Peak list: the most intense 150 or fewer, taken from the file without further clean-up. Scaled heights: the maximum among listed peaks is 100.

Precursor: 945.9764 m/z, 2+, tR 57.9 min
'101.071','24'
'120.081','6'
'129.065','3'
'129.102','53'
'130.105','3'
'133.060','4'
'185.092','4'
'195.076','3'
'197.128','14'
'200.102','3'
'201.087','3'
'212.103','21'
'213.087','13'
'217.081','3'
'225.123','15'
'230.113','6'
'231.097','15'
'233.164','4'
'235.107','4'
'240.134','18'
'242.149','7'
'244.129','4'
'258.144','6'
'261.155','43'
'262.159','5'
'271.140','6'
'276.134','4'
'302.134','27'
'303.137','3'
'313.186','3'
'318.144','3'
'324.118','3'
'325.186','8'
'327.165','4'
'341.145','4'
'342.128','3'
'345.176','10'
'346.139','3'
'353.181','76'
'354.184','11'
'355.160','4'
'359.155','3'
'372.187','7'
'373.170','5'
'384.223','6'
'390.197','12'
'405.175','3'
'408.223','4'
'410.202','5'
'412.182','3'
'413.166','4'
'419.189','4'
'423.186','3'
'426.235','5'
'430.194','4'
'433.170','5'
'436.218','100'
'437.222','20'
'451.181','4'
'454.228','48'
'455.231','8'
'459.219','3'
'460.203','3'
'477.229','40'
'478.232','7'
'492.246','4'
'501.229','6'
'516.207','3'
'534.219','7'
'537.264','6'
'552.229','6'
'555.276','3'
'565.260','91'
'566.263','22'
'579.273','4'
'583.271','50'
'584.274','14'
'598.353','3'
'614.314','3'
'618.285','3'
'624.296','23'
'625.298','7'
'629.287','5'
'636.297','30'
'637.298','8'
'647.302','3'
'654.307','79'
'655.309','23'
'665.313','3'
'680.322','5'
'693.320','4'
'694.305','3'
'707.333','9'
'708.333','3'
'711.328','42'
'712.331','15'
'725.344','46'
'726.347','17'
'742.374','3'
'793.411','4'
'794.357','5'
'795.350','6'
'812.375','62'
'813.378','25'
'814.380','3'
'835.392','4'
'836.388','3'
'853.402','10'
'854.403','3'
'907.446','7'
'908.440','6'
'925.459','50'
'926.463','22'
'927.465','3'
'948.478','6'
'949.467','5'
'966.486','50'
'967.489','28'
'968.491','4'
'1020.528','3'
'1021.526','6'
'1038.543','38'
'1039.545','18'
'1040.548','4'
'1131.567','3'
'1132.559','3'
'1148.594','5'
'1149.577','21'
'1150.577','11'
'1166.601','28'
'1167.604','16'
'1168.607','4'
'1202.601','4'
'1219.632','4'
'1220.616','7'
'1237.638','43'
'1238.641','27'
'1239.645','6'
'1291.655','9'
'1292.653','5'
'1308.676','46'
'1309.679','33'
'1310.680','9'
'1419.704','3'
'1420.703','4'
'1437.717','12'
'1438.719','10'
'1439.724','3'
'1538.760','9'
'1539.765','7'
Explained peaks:
436.218 b4-18
565.260 b5-18
654.307 b6
353.181 b3
812.375 y7
583.271 b5
966.486 b9
925.459 y8
454.228 b4
1308.676 y12
725.344 b7
261.155 y2
1237.638 y11
711.328 y6
477.229 y4
1038.543 y9
1309.679 y12 13C
636.297 b6-18
1166.601 y10
967.489 b9 13C
302.134 internal TEA
1238.641 y11 13C
813.378 y7 13C
101.071 imm. Q
624.296 y5
655.309 b6 13C
926.463 y8 13C
566.263 b5-18 13C
212.103 internal QT-18
1149.577 y10-17
437.222 b4-18 13C
1039.545 y9 13C
240.134 internal EK-18
726.347 b7 13C
1167.604 y10 13C
231.097 internal TE
712.331 y6 13C
225.123 b2
197.128 a2
584.274 b5 13C
213.087 internal TE-18
1437.717 y13
390.197 y3
1150.577 y10-17 13C
354.184 b3 13C
853.402 b8
345.176 internal SEK
1438.719 y13 13C
1291.655 y12-17
707.333 b7-18
1538.760 y14
1310.680 y12 13C2
455.231 b4 13C
325.186 a3
637.298 b6-18 13C
1539.765 y14 13C
625.298 y5 13C
242.149 internal IQ
1220.616 y11-17
478.232 y4 13C
907.446 y8-18
372.187 y3-18
271.140 internal AAQ
1239.645 y11 13C2
795.350 y7-17
948.478 b9-18
1021.526 y9-17
230.113 internal QT
384.223 internal AAQL
120.081 imm. F
258.144 internal EK
426.235 a4
1148.594 y10-18
949.467 b9-17
373.170 y3-17
262.159 y2 13C
1292.653 y12-17 13C
693.320 y6-18
835.392 b8-18
968.491 b9 13C2
244.129 y2-17
235.107 internal SF
341.145 internal QTE-18
451.181 internal SFSE
430.194 internal QTEA
492.246 internal FSEK
1168.607 y10 13C2
327.165 internal SEK-18
1420.703 y13-17
1040.548 y9 13C2
133.060 y1
1219.632 y11-18
1020.528 y9-18
303.137 internal TEA 13C
854.403 b8 13C
927.465 y8 13C2
313.186 internal AQL
814.380 y7 13C2
200.102 internal AQ
836.388 b8-18 13C
555.276 a5
217.081 internal SE
423.186 internal TSFS
201.087 internal EA
459.219 y4-18
359.155 internal QTE
460.203 y4-17
708.333 b7-18 13C
694.305 y6-17
1419.704 y13-18
1439.724 y13 13C2
Assignment: (-17.03)-QIQTEAAQLLTSFSEKN (confidence 99%)
Formula: C82H131N21O30
Error: +0.6 ppm
Matched intensity: 90%
Cleavages seen: 15 of 16
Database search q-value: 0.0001
Residues whose order the peaks leave open: Q1-I2

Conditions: Derived from Homo sapiens. Recorded for this sample: material: right atrium biopsy; clinical group: mitral valve regurgitation; fraction: 12. Cleaved with trypsin. The fragmentation method was HCD, and the measurements were made on Q Exactive.